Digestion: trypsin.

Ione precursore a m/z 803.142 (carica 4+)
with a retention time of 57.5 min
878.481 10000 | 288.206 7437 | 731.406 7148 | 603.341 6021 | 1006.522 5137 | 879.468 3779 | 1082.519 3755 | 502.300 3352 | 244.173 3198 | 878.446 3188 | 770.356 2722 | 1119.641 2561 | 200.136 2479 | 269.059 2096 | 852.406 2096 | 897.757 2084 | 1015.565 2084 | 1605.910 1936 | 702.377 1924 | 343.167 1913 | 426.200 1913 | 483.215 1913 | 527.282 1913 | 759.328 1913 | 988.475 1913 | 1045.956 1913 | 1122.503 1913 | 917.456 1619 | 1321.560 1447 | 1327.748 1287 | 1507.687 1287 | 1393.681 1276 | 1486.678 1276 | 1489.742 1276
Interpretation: NIKDINKNSGDGDNAFEEELQFQTVDLR
Certainty: probable
Modifications: none
Chemical formula: C136H213N39O51
Calculated mass: 3208.5273 Da
Explained intensity: 51%
Order taken from the database: N1-F16, V25-D26, L27-R28
Fragment assignments:
a(2): 200.14
y(2): 288.21
y(4): 502.30
y(5): 603.34
y(6): 731.41
b(15)-NH3^2: 770.36
b(16)^2: 852.41
y(7): 878.48
y(8): 1006.52
b(19)^2: 1045.96
y(12)-NH3: 1489.74